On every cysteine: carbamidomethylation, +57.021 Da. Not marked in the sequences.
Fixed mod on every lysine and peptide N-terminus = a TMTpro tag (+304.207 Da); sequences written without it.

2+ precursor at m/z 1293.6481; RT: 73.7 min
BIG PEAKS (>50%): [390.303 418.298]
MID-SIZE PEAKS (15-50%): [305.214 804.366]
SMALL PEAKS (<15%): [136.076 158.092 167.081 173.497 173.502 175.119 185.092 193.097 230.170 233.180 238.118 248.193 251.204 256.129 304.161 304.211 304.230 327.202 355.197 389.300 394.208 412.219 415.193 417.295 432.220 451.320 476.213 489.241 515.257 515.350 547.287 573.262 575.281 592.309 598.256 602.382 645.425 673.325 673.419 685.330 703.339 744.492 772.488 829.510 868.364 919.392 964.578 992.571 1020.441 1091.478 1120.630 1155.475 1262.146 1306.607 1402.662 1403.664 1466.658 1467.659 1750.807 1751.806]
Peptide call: IPSAVGYQPTLATDM[Oxidation]GTMQER [uncertain]; else IPSAVGYQPTLATDMGTM[Oxidation]QER [uncertain]
Localization is not certain.
Neutral mass: 2585.282 Da
Fragment matches for the leading candidate: 136.076 is Y immonium | 158.092 is y1-NH3 | 167.081 is internal PS-H2O | 175.119 is y1 | 185.092 is internal PS | 238.118 is internal PSA-H2O | 256.129 is internal PSA | 304.161 is y2 | 305.214 is whole tag | 355.197 is internal PSAV | 390.303 is a1 | 412.219 is internal PSAVG | 415.193 is y3-NH3 | 418.298 is b1 | 432.220 is y3 | 515.350 is b2 | 575.281 is internal PSAVGY | 602.382 is b3 | 645.425 is a4 | 673.419 is b4 | 744.492 is a5 | 772.488 is b5 | 804.366 is y7-CH4SO | 829.510 is b6 | 868.364 is y7 | 919.392 is y8-CH4SO | 964.578 is a7 | 992.571 is b7 | 1020.441 is y9-CH4SO | 1091.478 is y10-CH4SO | 1120.630 is b8 | 1155.475 is y10 | 1402.662 is y13-CH4SO | 1403.664 is y13-CH4SO M+1 | 1466.658 is y13 | 1750.807 is y16-CH4SO

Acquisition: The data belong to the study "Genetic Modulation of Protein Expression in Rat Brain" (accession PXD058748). Material from Rattus norvegicus was analysed. Conditions of this sample: material: whole brain. For digestion, trypsin was used. Which instrument and fragmentation? Orbitrap Fusion and HCD.